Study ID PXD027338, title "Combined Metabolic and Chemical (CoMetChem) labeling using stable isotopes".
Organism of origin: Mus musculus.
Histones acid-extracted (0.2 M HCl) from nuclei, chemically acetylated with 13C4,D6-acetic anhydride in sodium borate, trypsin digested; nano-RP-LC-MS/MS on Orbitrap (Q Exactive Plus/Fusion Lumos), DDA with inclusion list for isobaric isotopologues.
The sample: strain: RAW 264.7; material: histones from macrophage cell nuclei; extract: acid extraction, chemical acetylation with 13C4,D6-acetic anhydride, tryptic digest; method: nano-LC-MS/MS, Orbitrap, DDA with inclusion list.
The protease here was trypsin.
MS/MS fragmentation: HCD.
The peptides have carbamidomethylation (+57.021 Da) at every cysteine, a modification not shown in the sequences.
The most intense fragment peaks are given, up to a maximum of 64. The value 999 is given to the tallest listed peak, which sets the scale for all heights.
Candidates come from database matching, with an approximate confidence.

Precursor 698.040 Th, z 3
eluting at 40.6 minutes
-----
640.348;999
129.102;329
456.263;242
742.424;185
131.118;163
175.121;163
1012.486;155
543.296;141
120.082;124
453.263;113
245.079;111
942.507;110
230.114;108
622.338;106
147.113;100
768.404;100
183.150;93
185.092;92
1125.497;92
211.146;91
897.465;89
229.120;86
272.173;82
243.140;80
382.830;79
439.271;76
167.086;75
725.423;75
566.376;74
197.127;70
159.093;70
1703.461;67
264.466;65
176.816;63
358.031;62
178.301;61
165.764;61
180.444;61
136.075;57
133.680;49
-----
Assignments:
175.121 → y1
272.173 → y2
456.263 → y4
543.296 → y5
640.348 → y6
768.404 → y7
897.465 → y8
1012.486 → y9
725.423 → b7
622.338 → y6-H2O
183.150 → int. PI-CO
185.092 → int. PS
211.146 → int. PI
229.120 → int. LD
245.079 → int. DE
Best hit: ATTQPIIEILDEQPSPSPR (very likely, 90%)
Mods: none
Formula: C91H150N24O32
Monoisotopic mass: 2091.0848 Da
Protein: Sp110 nuclear body protein (LOC102638047, A0AAG1FCE8)
Precursor neutral mass: 2091.098 Da